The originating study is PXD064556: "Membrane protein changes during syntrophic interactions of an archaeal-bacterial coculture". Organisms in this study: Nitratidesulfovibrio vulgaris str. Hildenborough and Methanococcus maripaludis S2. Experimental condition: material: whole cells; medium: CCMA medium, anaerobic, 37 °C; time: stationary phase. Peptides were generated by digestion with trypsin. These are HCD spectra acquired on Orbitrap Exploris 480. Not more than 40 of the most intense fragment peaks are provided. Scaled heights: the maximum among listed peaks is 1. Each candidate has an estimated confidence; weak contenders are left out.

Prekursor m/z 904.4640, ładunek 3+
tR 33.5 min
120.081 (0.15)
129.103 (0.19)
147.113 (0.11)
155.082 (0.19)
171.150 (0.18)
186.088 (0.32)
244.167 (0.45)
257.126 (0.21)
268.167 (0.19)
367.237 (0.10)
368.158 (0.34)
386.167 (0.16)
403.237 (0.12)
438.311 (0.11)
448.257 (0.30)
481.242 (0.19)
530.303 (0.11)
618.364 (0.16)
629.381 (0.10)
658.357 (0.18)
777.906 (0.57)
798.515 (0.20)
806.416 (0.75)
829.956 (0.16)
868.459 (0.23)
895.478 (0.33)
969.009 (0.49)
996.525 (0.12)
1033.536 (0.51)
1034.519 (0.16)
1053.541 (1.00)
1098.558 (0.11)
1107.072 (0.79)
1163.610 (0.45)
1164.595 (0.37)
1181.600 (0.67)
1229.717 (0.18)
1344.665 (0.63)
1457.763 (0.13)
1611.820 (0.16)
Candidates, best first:
- EAGQLFEFMNSEVSSEKPKEAIIK (fairly confident, 90%)
Mods: none | Chemical formula: C120H191N29O40S | Calculated monoisotopic mass: 2710.3524 Da | Protein's organism: Methanococcus maripaludis | Measured neutral mass: 2710.370 Da | Residues whose order the peaks leave open: E1-Q4, N10-V13, S14-K17, P18-I23
Peaks accounted for: imm. F = 120.081 | y1-H2O = 129.103 | y1 = 147.113 | int(AGQ) = 257.126 | b4-H2O = 368.158 | b4 = 386.167 | b5-H2O = 481.242 | y7 = 798.515 | y15++ = 829.956 | y16++ = 895.478 | y17++ = 969.009 | y18++ = 1033.536 | y19-NH3++ = 1098.558 | y19++ = 1107.072 | y20++ = 1163.610 | y11 = 1229.717